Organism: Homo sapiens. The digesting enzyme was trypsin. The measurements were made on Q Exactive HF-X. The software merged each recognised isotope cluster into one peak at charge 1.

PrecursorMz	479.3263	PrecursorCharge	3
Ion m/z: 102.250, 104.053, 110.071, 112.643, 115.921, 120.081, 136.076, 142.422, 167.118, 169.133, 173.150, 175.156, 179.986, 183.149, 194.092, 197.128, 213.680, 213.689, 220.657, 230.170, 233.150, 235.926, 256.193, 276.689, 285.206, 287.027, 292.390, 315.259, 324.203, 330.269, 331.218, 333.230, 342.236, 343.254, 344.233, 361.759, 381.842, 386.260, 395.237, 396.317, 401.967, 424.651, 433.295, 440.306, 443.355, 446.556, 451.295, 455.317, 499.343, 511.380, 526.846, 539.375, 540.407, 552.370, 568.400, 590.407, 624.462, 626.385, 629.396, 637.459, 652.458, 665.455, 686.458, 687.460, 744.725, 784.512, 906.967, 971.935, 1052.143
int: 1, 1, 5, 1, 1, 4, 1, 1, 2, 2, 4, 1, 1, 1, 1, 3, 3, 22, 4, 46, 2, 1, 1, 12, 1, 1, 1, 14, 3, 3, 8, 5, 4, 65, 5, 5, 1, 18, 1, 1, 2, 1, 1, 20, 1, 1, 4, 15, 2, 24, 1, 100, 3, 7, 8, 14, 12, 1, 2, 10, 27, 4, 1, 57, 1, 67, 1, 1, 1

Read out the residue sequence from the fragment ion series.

The neutral mass calculated from the precursor m/z 479.3263 and charge 3+ is 1434.957 Da.

y series (read from the C-terminus; start 19.018, water plus a proton):
y2 233.150: +214.132 = a gap consistent with L/I + T
y3 590.407: +357.257 = K(+229.16)
y4 687.460: +97.053 = P
y5 784.512: +97.052 = P
Remaining mass between the last y ion and MH+: 651.45 = residues left unassigned

The b series is read from the N-terminus and starts from a proton (1.007):
b1 343.254: +342.247 = L/I with the terminal +229.16
b2 440.306: +97.052 = P
b3 539.375: +99.069 = V
b4 652.458: +113.083 = L/I

Combined: (+229.16)-LPVLPPK(+229.16)[214.132]. These steps give only the mass of each gap. I and L are not distinguished.

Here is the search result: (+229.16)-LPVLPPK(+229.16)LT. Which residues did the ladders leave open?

- LT: calculated 214.132, observed 214.132
The peptide's calculated mass is 1434.958 Da.

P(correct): 0.99
Fragment assignments:
169.133: int PV-CO
197.128: int PV
230.170: intact tag
233.150: y2
315.259: a1
343.254: b1
344.233: y4 2+
440.306: b2
455.317: int PK(+229.16)
511.380: a3
539.375: b3
552.370: int PPK(+229.16)
568.400: int PK(+229.16)L
590.407: y3
624.462: a4
652.458: b4
665.455: int LPPK(+229.16)
687.460: y4
784.512: y5